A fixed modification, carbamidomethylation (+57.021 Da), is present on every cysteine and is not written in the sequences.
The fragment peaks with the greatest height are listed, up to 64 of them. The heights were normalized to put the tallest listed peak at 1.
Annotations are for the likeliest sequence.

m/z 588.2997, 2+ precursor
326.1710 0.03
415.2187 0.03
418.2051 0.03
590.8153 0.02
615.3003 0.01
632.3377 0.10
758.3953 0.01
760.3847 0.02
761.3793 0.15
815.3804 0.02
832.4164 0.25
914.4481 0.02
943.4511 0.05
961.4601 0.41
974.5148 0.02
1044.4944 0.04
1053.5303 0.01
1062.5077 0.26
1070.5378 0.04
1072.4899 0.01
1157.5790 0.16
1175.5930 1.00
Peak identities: 418.21 (y3 +NER), 632.34 (y4 +K(+86.04)), 761.38 (y5 +E), 832.42 (y6 +A), 961.46 (y7 +E), 1062.51 (y8 +T), 415.22 (b4), 758.40 (b6 +EK(+86.04)), 943.45 (y7-H2O), 1044.49 (y8-H2O), 326.17 (b3-H2O), 1175.59 (p)
Proposed sequence: ITEAEK(+86.04)NER
Confidence in the match: 90%
Mods: hydroxyisobutyrylation on K6; Molecular formula: C48H82N14O20; Theoretical neutral mass: 1174.5830 Da; Stretches of unproven order: N7-R9

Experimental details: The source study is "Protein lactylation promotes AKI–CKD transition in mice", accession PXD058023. The sample was sourced from Mus musculus. Sample conditions: material: kidney. Digest: trypsin. The instrument used was timsTOF Pro. Note that fragments of known charge are reported as if singly charged.